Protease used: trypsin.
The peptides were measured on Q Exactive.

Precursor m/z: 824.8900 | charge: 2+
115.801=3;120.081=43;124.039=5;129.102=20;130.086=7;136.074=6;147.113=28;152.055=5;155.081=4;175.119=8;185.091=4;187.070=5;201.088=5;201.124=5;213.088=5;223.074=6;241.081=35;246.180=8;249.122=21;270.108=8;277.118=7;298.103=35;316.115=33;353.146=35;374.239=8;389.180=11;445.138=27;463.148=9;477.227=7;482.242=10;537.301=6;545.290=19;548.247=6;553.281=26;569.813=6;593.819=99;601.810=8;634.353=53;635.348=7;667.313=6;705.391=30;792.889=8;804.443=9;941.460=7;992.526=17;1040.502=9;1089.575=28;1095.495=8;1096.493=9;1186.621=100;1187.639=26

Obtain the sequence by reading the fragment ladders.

Precursor m/z = 824.8900, charge = 2+, neutral mass = 1647.765 Da.

y ladder from the C-terminus, baseline water + proton = 19.018:
y1 147.113: +128.095 = K
y2 246.180: +99.067 = V
y3 374.239: +128.059 = Q
y4 537.301: +163.062 = Y
y5 634.353: +97.052 = P
y6 705.391: +71.038 = A
y? 992.526: +287.135 = a gap (could be M + R, or T + W, in either order)
y? 1089.575: +97.049 = P
y? 1186.621: +97.046 = P
Gap from the last y ion to MH+: 462.15 = residues left unassigned

With a proton (1.007) as the starting point, the b ladder from the N-terminus reads:
b? 316.115: +315.108 = a gap (could be E + W, in either order)
b? 463.148: +147.033 = M(+15.99)

Reading, N- to C-terminus: <gap 315.108>M[Oxidation]PP<gap 287.135>APYQVK (unresolved stretches are given as masses).

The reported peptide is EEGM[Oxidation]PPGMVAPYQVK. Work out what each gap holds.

Gap 315.108 -> EEG (315.107)
Gap 287.135 -> GMV (287.130)
Whole peptide: calculated 1647.764 Da, measured 1647.765.

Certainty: very strong, 99%
Labelled peaks: y1-H2O at 129.10, y1-NH3 at 130.09, imm. Y at 136.07, y1 at 147.11, int(PG) at 155.08, int(EG) at 187.07, b2-H2O at 241.08, y2 at 246.18, b3-H2O at 298.10, b3 at 316.12, y3 at 374.24, int(PYQ) at 389.18, b4-H2O at 445.14, b4 at 463.15, int(PPGMV) at 482.24, y4 at 537.30, y10++ at 545.29, int(PPGMVA) at 553.28, y11++ at 593.82, y5 at 634.35, y6 at 705.39, precursor-CH4SO++ at 792.89, y9 at 992.53, y10 at 1089.58, y11 at 1186.62